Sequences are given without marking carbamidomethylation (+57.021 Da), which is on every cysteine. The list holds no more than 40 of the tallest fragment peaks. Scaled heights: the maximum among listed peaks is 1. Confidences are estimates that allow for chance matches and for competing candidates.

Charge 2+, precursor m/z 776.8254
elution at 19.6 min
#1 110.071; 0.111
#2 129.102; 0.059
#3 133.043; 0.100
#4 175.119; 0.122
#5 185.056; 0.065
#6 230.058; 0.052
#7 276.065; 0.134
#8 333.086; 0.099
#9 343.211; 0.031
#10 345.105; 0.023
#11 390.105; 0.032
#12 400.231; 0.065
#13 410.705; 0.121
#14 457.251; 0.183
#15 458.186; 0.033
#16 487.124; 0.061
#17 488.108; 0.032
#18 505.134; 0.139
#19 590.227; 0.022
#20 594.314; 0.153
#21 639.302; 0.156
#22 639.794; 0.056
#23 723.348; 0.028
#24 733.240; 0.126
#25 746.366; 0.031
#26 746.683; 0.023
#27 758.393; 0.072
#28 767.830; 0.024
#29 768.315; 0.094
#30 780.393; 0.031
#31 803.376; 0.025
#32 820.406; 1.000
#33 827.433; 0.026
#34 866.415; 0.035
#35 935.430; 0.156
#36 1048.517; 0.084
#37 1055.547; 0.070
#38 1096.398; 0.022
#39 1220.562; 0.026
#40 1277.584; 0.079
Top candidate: CDGGDLDPEHGGPAR (99%)
Theoretical neutral mass: 1551.6372 Da
Mass error: -0.6 ppm
Matched intensity: 83%
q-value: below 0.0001
Protein: Oxidoreductase molybdopterin-binding domain-containing protein (FRAAL4914, Q0RG34)
Position in protein: 139-153
Taxon: Frankia alni
Residues the ladder does not order: C1-D2, P13-A14
Explained peaks: 820.406 y8+ | 457.251 y5+ | 639.302 y13++ | 935.430 y9+ | 594.314 y6+ | 505.134 b5+ | 276.065 b2+ | 733.240 b7+ | 175.119 y1+ | 410.705 y8++ | 110.071 imm H | 133.043 a1+ | 333.086 b3+ | 768.315 parent-NH3++ | 1048.517 y10+ | 1277.584 y13+ | 400.231 y4+ | 487.124 b5-H2O+ | 390.105 b4+ | 343.211 y3+ | 723.348 y7+ | 1220.562 y12+ | 803.376 y8-NH3+ | 345.105 int. DGGD | 1096.398 b10+

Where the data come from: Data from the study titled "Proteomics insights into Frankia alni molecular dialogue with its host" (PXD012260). The biological material was derived from Frankia alni ACN14a. Conditions of this sample: strain: ACN14a. Cleavage enzyme: trypsin. MS instrument: Q Exactive.